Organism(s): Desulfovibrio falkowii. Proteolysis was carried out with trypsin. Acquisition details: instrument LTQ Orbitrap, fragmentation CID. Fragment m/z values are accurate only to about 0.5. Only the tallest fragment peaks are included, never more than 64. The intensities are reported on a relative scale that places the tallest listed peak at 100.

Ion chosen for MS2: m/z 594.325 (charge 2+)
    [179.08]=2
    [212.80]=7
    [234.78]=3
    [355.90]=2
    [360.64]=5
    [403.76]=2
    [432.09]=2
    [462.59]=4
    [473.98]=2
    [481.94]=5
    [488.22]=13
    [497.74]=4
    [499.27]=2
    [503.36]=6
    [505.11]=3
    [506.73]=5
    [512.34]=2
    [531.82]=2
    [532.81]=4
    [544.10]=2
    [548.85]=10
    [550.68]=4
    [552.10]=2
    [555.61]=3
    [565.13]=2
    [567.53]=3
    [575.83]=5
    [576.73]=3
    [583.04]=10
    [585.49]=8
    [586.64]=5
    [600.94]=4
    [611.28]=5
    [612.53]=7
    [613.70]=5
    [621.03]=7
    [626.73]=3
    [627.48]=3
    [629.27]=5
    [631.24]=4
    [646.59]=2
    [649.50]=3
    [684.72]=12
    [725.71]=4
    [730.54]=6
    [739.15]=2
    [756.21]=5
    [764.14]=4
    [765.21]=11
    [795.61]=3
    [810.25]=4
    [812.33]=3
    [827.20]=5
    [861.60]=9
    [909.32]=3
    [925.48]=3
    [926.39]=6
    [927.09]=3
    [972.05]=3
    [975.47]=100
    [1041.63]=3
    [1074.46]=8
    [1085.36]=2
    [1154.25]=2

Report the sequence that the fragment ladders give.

The precursor sits at m/z 594.325 with charge 2+, so the neutral mass is 1186.635 Da.

From the C-terminus, the y series, with water plus one proton (19.018) as its origin:
y 432.09: +413.07 = a gap, left open
y 861.60: +429.51 = a gap, left open
y 975.47: +113.87 = N
y 1074.46: +98.99 = V
From the final y ion to the full peptide (MH+): 113.18 = L/I

Reading from the N-terminal end, the b series starts at a proton (1.007):
b 756.21: +755.20 = a gap, left open
b 827.20: +70.99 = A
b 926.39: +99.19 = V
b 1041.63: +115.24 = D
The whole peptide (MH+ - H2O) lies 128.00 above the last b ion, matching K/Q

These steps get as far as LVN(429.51 Da)AVD(K/Q), leaving the gaps open. L is written for L/I.

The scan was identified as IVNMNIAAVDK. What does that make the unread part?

Gap 429.51 -> MNIA (429.205)
Peptide mass: 1186.638 Da (calculated).

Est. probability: 0.99
Peak annotations: 975.47 (y9), 488.22 (y9++), 861.60 (y8), 585.49 (p-H2O++), 1074.46 (y10), 926.39 (b9), 827.20 (b8), 756.21 (b7), 810.25 (b8-NH3), 909.32 (b9-NH3), 1041.63 (b10), 432.09 (y4)